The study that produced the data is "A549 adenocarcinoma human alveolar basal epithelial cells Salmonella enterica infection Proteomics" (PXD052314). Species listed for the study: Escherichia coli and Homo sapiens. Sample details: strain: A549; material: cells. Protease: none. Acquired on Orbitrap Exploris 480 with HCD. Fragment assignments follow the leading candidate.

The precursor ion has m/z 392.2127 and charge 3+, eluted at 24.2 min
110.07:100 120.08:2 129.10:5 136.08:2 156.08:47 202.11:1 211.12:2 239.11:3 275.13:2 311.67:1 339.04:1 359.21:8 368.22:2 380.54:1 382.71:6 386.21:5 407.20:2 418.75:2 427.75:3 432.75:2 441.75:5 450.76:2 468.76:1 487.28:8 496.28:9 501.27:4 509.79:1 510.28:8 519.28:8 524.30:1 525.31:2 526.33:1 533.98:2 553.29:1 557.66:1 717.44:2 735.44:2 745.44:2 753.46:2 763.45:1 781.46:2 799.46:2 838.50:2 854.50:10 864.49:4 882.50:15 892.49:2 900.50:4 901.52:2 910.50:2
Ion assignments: y1 +H = 156.08, y4 +LFH = 553.29, y7²⁺ +NLR = 468.76, y8²⁺ +T = 519.28, b2 +HT = 239.11, b5²⁺ +NLR = 311.67, b6 +L = 735.44, b6²⁺ = 368.22, b7 +F = 882.50, b7²⁺ = 441.75, b8²⁺ +H = 510.28, y2-H2O = 275.13, b6-H2O²⁺ = 359.21, b7-H2O = 864.49, b7-H2O²⁺ = 432.75, b8-H2O²⁺ = 501.27, a2 = 211.12, a7 = 854.50, precursor-H2O³⁺ = 386.21, H immonium = 110.07, F immonium = 120.08
Proposed sequence: HTNLRLFHH
Confidence in the match: 99%
Modified residues: none; Mass error: +0.6 ppm; Bond coverage: 6 of 8; Protein match: Bifunctional purine biosynthesis protein ATIC (ATIC, P31939); Taxon: Homo sapiens; Neutral mass: 1173.616 Da